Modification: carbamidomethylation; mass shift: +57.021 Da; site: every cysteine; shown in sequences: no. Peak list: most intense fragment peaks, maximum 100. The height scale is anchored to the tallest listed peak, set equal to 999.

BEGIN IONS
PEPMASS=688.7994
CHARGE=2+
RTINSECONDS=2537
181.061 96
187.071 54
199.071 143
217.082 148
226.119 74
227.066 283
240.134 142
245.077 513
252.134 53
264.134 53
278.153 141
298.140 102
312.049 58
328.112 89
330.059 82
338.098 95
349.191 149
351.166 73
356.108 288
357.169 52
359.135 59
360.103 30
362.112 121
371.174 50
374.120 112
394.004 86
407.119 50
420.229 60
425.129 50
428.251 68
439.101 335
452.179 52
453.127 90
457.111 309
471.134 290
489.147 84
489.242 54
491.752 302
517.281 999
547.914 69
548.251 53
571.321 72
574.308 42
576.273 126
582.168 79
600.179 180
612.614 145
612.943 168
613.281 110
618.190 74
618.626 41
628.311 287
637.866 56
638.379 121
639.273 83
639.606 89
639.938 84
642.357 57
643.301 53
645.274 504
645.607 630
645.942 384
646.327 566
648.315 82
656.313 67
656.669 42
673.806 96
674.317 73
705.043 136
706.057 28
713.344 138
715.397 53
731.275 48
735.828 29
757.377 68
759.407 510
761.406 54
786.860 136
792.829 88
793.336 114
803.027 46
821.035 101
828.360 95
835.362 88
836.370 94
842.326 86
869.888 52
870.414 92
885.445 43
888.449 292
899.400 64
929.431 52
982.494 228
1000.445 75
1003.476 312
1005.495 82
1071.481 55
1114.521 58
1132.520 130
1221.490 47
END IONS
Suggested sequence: EDEDEIEPAAMK
Posterior probability: 99%
Runners-up: none close
Formula: C56H89N13O25S
Calculated mass: 1375.5813 Da
Protein: Nucleolin (NCL, P19338)
Species: Homo sapiens
Observed mass: 1375.584 Da
Order not shown by the fragments: E1-D2, M11-K12
What each peak is: y5 517.281; y6 646.327; b2 245.077; y7 759.407; y9 1003.476; y8 888.449; b4-H2O 471.134; b3-H2O 356.108; y6-H2O 628.311; b2-H2O 227.066; b5-H2O 600.179; y3 349.191; a2 217.082; int PAA 240.134; y2 278.153; y10 1132.520; b3 374.120; int EPA 298.140; b4 489.147; b5 618.190; y4 420.229; int PAAM 371.174; b6 731.275; int DED 360.103

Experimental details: In terms of species, the sample is from Homo sapiens. Sample conditions: material: colorectal cancer cell line; extract: HAMMOC phosphopeptide enrichment (TiO2); strain: Colo205. Ions fragmented via HCD.